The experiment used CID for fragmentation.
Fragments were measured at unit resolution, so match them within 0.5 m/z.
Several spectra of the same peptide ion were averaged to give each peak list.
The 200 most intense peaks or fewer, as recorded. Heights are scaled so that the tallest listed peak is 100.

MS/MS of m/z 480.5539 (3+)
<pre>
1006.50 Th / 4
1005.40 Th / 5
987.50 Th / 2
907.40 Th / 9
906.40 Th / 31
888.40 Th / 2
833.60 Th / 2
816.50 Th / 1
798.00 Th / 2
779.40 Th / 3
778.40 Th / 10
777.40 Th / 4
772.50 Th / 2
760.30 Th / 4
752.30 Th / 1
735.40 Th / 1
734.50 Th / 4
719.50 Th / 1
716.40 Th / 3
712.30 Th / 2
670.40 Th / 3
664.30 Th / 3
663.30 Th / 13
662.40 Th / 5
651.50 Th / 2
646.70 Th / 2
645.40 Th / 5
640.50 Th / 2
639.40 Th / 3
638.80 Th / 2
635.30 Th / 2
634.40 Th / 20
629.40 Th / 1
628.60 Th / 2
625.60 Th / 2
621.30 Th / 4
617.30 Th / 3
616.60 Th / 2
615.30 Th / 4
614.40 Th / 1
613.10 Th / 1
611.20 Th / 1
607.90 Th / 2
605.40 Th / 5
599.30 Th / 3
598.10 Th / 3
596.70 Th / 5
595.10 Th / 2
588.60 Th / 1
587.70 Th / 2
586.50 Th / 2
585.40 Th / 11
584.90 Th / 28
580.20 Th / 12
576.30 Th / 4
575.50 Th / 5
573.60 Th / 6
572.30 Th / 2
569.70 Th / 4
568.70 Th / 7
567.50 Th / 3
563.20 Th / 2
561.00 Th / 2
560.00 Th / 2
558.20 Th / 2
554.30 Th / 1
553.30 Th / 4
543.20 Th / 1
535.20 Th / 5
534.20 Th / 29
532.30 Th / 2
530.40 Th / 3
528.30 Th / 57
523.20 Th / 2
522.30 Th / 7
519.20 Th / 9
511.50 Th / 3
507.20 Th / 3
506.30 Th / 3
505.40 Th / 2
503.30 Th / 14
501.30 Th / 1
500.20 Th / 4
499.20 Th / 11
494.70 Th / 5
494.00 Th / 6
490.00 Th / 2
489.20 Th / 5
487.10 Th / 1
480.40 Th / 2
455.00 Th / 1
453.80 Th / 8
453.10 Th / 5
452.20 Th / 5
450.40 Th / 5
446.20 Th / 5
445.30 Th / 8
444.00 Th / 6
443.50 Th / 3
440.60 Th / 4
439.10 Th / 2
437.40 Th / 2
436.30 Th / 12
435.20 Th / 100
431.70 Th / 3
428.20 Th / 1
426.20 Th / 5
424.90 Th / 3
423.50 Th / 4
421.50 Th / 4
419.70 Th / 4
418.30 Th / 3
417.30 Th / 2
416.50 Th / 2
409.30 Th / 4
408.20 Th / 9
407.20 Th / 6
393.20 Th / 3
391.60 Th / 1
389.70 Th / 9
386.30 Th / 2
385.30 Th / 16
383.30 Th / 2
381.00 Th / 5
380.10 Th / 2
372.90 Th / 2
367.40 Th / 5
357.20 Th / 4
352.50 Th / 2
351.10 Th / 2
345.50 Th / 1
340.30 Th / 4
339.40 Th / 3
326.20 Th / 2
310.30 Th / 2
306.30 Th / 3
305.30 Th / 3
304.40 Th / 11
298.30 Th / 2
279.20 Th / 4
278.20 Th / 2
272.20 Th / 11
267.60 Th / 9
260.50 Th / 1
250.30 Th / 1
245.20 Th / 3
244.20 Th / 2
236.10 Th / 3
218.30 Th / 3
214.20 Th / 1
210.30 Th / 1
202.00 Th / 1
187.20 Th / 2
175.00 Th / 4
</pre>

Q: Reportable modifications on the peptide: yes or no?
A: No, none.

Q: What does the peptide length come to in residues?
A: Peptide length = 12 residues.

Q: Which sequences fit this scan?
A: GDVLNYDEVMER (99%)

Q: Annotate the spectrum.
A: 267.60 (y(4) 2+), 272.20 (b(3)), 304.40 (y(2)), 385.30 (b(4)), 386.30 (b(4) isotope), 435.20 (y(3)), 436.30 (y(3) isotope), 499.20 (b(5)), 500.20 (b(5) isotope), 503.30 (b(9) 2+), 519.20 (y(8)-H2O 2+), 528.30 (y(8) 2+), 534.20 (y(4)), 535.20 (y(4) isotope), 584.90 (y(9) 2+), 634.40 (y(10) 2+), 662.40 (b(6)), 663.30 (y(5)), 664.30 (y(5) isotope), 777.40 (b(7)), 778.40 (y(6)), 779.40 (y(6) isotope), 906.40 (b(8)), 907.40 (b(8) isotope), 1005.40 (b(9)), 1006.50 (b(9) isotope)

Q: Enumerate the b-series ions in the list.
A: b3, b4, b5, b6, b7, b8 and b9.